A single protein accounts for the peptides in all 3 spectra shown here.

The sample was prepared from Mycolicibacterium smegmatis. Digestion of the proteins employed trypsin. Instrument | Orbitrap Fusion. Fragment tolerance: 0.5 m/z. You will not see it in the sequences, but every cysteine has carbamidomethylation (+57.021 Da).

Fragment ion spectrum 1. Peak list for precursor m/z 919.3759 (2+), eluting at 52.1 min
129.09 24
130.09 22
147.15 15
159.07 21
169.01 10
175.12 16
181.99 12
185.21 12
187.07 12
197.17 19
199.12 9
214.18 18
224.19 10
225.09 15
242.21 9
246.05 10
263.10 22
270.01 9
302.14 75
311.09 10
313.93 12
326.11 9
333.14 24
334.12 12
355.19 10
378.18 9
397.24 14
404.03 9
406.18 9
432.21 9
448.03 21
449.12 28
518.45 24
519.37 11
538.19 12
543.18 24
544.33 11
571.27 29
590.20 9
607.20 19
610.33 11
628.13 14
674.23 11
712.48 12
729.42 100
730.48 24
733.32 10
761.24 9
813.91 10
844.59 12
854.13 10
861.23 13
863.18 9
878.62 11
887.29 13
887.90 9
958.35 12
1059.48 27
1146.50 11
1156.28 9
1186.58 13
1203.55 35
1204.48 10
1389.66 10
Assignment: ADDM[Oxidation]WGSTNDPNNAWK 0.99
Marked peaks: 729.42 -> y6+, 302.14 -> b3+, 1203.55 -> y11+, 449.12 -> b4+, 1059.48 -> y9+, 129.09 -> y1-H2O+, 333.14 -> y2+, 730.48 -> y6+ 13C, 607.20 -> a5+, 147.15 -> y1+, 1186.58 -> y11-NH3+, 958.35 -> y8+, 187.07 -> b2+, 1146.50 -> y10+, 674.23 -> b6-H2O+, 1204.48 -> y11+ 13C, 169.01 -> b2-H2O+, 1389.66 -> y12+, 761.24 -> b7-H2O+

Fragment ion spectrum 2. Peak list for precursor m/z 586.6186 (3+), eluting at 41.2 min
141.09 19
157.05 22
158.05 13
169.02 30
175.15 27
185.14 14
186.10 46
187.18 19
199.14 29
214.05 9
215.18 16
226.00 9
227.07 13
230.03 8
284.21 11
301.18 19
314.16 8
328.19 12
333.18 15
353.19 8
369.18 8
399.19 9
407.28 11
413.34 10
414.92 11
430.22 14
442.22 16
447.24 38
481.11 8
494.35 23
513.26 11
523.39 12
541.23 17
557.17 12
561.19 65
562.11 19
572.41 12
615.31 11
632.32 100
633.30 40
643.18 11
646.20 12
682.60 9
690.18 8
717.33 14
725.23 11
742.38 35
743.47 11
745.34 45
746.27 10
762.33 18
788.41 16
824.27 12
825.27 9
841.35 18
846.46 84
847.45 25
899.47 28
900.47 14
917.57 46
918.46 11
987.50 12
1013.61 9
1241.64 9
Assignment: ANDPTENVATIANNGTR 0.99
Marked peaks: 632.32 -> y6+, 846.46 -> y8+, 561.19 -> y5+, 917.57 -> y9+, 186.10 -> b2+, 745.34 -> y7+, 633.30 -> y6+ 13C, 447.24 -> y4+, 169.02 -> b2-NH3+, 899.47 -> y9-H2O+, 175.15 -> y1+, 847.45 -> y8+ 13C, 301.18 -> b3+, 562.11 -> y5+ 13C, 841.35 -> b8+, 333.18 -> y3+, 430.22 -> y4-NH3+, 900.47 -> y9-H2O+ 13C, 918.46 -> y9+ 13C, 414.92 -> y8-H2O++, 615.31 -> y6-NH3+, 746.27 -> y7+ 13C, 1241.64 -> y12-H2O+, 1013.61 -> b10+

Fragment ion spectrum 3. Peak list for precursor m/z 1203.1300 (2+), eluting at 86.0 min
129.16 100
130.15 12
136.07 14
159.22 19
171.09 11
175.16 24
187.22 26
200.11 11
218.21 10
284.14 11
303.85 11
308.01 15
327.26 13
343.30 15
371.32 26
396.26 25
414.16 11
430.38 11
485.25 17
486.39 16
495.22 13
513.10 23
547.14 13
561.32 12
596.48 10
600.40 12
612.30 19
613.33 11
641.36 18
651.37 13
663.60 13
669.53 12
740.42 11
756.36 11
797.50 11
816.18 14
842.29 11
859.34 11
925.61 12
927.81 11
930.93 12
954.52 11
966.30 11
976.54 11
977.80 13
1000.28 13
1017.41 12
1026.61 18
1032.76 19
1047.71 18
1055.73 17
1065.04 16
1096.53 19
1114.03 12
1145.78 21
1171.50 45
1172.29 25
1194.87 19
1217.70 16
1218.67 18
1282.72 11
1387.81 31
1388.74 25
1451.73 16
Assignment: DVKPTGSAVVGLSM[Oxidation]AGSSALMLAAR 0.99
Marked peaks: 187.22 -> a2+, 175.16 -> y1+, 1145.78 -> y24++, 1047.71 -> y11+, 641.36 -> y13++, 1451.73 -> y15+, 343.30 -> b3+, 561.32 -> y5+, 976.54 -> y10+, 430.38 -> y4+, 954.52 -> b10+, 756.36 -> b8+

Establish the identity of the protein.
Esterase (MSMEI_6230, I7GFQ8).

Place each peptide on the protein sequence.
DVKPTGSAVVGLSMAGSSALMLAAR (159-183), ADDMWGSTNDPNNAWK (221-236), ANDPTENVATIANNGTR (237-253).

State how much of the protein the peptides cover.
A total of 58 of 335 residues (17%).